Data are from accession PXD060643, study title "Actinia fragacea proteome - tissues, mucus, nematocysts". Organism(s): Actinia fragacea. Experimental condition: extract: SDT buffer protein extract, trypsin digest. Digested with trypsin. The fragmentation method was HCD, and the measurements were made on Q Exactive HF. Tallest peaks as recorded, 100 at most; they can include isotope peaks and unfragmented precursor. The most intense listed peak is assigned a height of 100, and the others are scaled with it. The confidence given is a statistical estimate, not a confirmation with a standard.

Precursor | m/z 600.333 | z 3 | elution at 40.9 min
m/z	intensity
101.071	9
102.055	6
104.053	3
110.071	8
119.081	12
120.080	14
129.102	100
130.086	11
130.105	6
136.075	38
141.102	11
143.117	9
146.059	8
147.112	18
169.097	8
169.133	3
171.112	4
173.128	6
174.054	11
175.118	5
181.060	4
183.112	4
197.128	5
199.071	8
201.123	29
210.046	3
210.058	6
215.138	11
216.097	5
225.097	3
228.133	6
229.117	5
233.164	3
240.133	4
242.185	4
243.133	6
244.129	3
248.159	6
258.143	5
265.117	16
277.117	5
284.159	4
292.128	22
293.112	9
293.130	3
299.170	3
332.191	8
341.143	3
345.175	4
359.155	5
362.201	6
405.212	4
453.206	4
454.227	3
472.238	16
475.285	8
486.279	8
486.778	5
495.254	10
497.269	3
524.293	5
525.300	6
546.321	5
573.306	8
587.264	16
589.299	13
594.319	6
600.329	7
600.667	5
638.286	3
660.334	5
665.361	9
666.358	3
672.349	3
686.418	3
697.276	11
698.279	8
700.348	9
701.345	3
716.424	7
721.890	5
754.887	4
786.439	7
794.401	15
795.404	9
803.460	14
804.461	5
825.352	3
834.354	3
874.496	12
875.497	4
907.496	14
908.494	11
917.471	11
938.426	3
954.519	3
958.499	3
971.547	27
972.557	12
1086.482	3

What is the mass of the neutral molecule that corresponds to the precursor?
Taking the proton mass 1.00728 off the m/z and then multiplying by 3 gives 1797.977 Da.

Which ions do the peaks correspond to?
129.102 -> y1-H2O, 201.123 -> a2, 971.547 -> y10, 147.112 -> y1, 587.264 -> b5, 472.238 -> b4, 803.460 -> y8, 874.496 -> y9, 972.557 -> y10 M+1, 130.086 -> y1-NH3, 700.348 -> b6, 486.279 -> y10^2, 475.285 -> y4, 600.329 -> prec^3, 716.424 -> y7, 786.439 -> y8-NH3, 362.201 -> y3, 130.105 -> y1-H2O M+1, 248.159 -> y2, 359.155 -> int(KDD), 546.321 -> y5, 229.117 -> b2, 600.667 -> prec^3 M+1, 486.778 -> y10^2 M+1, 258.143 -> int(SGL), 721.890 -> y14^2, 804.461 -> y8 M+1, 524.293 -> y15^3, 216.097 -> int(ASG), 345.175 -> y3-NH3, 875.497 -> y9 M+1, 240.133 -> int(SGL-H2O), 672.349 -> a6, 454.227 -> b4-H2O, 954.519 -> y10-NH3, 299.170 -> int(ALN), 701.345 -> b6 M+1, 497.269 -> int(PASGLA)

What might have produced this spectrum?
1) DLKDDIKPASGLALNTK (99%)